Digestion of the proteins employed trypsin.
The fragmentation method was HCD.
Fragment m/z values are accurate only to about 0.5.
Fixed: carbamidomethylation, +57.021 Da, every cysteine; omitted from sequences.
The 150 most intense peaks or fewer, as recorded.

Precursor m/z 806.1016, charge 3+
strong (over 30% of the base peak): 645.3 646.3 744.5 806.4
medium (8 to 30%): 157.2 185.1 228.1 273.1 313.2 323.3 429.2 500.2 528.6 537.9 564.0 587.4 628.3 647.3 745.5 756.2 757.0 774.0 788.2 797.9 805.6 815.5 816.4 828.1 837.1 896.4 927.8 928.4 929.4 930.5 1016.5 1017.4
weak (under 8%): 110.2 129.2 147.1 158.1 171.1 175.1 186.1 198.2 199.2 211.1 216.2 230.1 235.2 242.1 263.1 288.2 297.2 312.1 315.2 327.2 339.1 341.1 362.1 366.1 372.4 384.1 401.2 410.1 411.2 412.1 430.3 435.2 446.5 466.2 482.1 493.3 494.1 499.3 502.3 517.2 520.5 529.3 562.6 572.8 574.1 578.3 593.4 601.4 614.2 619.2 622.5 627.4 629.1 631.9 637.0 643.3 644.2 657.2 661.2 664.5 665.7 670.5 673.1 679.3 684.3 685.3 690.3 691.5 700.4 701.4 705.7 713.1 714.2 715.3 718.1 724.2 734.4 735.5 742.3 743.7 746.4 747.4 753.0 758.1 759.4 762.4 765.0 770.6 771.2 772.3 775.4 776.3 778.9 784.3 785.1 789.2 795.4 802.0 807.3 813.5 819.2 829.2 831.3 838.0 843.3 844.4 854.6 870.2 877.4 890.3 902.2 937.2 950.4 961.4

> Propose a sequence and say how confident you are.
IASGTSEQTQAVVQSNAVPLFLR
Match probability: 99%
Next best: none

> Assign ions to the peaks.
y5 (645.3), y6 or b15(2+) (744.5), y8 (929.4), b11(2+) (537.9), b17(2+) (837.1), y7 (815.5), y5(2+) (323.3), b12(2+) (587.4), b17-H2O(2+) (828.1), y9 (1016.5), b8-H2O (756.2), a2 or y1-H2O (157.2), y8 13C (930.5), b2 (185.1), y7 13C (816.4), y3 (435.2), y1 (175.1), b6 (517.2), y2 (288.2)